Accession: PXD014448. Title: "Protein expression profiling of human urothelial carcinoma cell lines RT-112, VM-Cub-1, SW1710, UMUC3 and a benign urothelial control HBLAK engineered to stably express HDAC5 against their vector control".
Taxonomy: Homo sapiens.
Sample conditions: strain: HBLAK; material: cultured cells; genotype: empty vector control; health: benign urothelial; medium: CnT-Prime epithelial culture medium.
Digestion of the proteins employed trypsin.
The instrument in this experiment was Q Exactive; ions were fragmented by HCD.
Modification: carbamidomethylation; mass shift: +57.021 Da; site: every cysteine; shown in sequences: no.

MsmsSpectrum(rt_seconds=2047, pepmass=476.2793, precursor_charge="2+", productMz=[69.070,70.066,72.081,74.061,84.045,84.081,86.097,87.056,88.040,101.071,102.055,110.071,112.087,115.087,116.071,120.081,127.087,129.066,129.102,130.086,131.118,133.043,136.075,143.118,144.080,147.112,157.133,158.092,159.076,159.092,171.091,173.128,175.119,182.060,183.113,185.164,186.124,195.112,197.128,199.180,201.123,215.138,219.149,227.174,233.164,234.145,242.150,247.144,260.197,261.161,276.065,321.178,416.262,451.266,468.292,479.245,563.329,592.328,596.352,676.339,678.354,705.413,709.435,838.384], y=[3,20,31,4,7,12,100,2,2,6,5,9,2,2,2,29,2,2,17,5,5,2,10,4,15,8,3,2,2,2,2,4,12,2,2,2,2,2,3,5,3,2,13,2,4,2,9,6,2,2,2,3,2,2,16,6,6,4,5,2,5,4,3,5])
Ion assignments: 72.081: immonium V | 84.081: immonium K-NH3 | 86.097: immonium L/I | 120.081: immonium F | 129.102: y1-H2O+ | 130.086: y1-NH3+ | 147.112: y1+ | 159.076: internal SA | 173.128: internal IS-CO | 183.113: internal IS-H2O | 199.180: internal LI-CO | 201.123: internal IS | 219.149: a2+ | 227.174: internal LI | 233.164: internal FL-CO | 234.145: y2+ | 247.144: b2+ | 261.161: internal FL | 321.178: y3+ | 479.245: y5+ | 592.328: y6+ | 705.413: y7+
Best hit: VFLISASSK (0.99)
Formula: C44H74N10O13
Error: +0.4 ppm
Matched intensity: 58%
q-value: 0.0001
Species: Homo sapiens
Precursor neutral mass: 950.544 Da
Order not fixed by the main ion series: V1-F2, S5-A6